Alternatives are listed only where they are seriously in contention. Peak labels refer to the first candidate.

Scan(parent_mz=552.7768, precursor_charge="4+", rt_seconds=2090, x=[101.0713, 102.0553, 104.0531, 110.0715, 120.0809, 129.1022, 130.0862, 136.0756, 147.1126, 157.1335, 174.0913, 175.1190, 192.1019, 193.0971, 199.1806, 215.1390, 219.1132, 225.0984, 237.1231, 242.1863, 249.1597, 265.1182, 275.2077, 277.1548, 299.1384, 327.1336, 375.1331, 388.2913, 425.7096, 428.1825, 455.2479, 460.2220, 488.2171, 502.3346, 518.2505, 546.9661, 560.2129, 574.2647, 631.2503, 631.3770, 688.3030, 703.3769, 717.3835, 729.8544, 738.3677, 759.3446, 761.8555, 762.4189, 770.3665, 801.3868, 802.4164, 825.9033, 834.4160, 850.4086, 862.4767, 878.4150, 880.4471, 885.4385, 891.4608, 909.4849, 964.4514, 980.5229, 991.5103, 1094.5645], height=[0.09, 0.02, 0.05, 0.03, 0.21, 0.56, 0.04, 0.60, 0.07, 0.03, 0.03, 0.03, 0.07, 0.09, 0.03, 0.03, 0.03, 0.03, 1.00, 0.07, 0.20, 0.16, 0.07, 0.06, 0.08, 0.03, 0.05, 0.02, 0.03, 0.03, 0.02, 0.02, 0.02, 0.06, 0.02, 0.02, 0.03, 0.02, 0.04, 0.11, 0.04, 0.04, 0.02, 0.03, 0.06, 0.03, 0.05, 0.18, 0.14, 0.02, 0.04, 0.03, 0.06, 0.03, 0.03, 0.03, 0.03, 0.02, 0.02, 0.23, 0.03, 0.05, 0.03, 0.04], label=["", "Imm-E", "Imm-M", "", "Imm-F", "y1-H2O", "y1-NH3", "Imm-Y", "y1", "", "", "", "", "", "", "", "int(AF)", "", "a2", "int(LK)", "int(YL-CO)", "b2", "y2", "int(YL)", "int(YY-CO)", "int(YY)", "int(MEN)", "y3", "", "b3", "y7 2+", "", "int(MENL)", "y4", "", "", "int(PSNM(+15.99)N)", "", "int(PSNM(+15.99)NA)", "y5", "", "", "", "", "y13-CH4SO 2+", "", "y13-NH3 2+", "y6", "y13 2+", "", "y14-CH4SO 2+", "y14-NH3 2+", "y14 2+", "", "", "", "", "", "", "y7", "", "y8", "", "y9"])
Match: TYYLKPSNM(+15.99)NAFMENLKK
Probability: 0.99
PTMs: oxidation on M9
Monoisotopic mass: 2207.0755 Da
Organism: Homo sapiens
Stretches of unproven order: T1-Y2, P6-M9

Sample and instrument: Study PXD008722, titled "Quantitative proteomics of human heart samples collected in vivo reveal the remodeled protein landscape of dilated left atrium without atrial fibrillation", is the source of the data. organism=Homo sapiens. Enzyme: trypsin. Precursors were fragmented using HCD; instrument: Q Exactive.